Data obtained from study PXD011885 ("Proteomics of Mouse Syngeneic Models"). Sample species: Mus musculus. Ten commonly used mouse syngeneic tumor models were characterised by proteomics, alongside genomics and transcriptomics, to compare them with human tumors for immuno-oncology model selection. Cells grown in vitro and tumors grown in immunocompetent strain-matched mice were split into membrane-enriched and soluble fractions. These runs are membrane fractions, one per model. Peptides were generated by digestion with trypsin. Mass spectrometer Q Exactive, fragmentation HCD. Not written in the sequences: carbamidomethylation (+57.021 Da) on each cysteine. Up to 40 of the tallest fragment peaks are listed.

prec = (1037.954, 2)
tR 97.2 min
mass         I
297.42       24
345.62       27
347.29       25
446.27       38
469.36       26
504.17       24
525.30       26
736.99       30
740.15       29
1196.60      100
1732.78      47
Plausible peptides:
#1 NPMCDNFGDQSSYISAIR (0.60)
Peak labels: 446.27 is y4; 1196.60 is y11; 1732.78 is y15